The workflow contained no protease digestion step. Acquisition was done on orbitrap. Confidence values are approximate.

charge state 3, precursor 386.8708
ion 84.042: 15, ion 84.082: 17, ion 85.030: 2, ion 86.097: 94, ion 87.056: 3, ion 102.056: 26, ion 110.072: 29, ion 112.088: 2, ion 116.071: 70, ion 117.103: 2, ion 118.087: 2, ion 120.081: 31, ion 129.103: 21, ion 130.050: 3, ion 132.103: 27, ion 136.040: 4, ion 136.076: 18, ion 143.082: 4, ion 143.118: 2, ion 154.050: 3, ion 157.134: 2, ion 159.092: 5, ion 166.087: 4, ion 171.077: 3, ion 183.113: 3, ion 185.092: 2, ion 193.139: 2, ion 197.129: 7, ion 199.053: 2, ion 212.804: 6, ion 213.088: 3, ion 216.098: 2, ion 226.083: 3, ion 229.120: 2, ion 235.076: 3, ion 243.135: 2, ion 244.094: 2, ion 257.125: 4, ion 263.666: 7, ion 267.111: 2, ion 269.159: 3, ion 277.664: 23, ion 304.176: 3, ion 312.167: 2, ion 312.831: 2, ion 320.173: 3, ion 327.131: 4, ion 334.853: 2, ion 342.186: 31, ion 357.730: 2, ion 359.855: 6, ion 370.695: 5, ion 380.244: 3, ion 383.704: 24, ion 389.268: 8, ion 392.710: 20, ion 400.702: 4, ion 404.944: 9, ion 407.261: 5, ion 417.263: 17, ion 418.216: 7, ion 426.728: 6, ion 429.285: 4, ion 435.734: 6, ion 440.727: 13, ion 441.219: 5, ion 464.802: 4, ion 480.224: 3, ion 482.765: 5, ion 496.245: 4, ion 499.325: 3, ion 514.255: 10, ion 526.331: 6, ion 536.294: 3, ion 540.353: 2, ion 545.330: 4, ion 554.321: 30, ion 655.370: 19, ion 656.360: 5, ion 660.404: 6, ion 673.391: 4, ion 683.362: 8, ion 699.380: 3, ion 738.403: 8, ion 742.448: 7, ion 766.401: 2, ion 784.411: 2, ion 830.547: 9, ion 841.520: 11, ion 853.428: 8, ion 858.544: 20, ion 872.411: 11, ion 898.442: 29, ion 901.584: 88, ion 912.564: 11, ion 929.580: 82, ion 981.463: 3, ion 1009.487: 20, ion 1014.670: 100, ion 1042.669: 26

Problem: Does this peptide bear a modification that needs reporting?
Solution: None to report.

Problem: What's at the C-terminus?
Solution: L/I, leucine or isoleucine.

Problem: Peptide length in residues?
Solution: A total of 9 residues.

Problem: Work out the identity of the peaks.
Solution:
immonium L/I 86.097
immonium N 87.056
immonium E 102.056
immonium H 110.072
immonium R-NH3 112.088
immonium F 120.081
y1+ 132.103
y2-H2O+ 243.135
b4++ 277.664
b2+ 304.176
b5++ 342.186
b6-H2O++ 383.704
a3+ 389.268
b6++ 392.710
b3+ 417.263
b7-H2O++ 440.727
b7-NH3++ 441.219
b8++ 514.255
b4+ 554.321
a5+ 655.370
b5+ 683.362
b6-H2O+ 766.401
b6+ 784.411
b7+ 898.442
b8-H2O+ 1009.487

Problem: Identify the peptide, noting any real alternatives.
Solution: RFLHETNEI, 0.99

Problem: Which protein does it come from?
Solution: Intraflagellar transport protein 172 homolog (IFT172, Q9UG01), residues 658 to 666.

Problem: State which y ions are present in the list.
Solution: y1.